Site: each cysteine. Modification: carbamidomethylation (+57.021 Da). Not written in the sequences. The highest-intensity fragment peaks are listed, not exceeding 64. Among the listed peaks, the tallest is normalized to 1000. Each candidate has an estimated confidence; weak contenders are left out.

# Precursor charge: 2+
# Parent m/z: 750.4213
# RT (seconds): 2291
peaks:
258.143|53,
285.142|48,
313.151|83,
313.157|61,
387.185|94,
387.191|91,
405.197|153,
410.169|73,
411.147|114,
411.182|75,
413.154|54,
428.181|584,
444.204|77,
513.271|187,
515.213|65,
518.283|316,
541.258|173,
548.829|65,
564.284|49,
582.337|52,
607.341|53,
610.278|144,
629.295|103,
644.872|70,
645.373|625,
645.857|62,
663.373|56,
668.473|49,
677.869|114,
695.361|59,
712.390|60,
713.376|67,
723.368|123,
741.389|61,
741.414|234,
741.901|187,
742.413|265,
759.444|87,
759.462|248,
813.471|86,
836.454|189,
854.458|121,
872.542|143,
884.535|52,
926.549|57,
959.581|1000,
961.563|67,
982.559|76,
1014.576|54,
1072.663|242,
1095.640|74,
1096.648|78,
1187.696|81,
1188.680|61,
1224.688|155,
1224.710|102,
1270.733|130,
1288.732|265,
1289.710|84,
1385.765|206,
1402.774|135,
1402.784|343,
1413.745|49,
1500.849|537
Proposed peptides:
1. PNTDISLLKIEEK [0.99]
Theoretical neutral mass: 1498.8243 Da; Precursor error: +2.5 ppm; Intensity explained: 61%; Backbone bonds with an ion: 11 of 12; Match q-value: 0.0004; Stretches of unproven order: E12-K13
Explained peaks:
258.14 y2-H2O+
313.15 b3+
387.19 y3-H2O+
405.20 y3+
410.17 b4-H2O+
411.15 b4-NH3+
428.18 b4+
513.27 a5+
518.28 y4+
541.26 b5+
610.28 b6-H2O+
644.87 y11++
723.37 b7-H2O+
741.39 b7+
741.41 precursor-H2O++
741.90 precursor-NH3++
759.46 y6+
836.45 b8-H2O+
854.46 b8+
872.54 y7+
959.58 y8+
982.56 b9+
1072.66 y9+
1095.64 b10+
1096.65 b10+ isotope
1187.70 y10+
1224.69 b11+
1270.73 y11-H2O+
1288.73 y11+
1385.77 y12-NH3+
1402.77 y12+

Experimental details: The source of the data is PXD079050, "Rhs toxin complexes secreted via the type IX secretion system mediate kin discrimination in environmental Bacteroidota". The material is from Chryseobacterium nematophagum. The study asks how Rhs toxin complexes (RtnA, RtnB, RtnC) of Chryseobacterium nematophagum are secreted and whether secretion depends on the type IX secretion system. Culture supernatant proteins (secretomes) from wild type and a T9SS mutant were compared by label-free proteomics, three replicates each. The sample: material: culture supernatant (secreted proteins); genotype: wild type; time: overnight culture; extract: TCA precipitation. enzyme=trypsin. Run on timsTOF HT.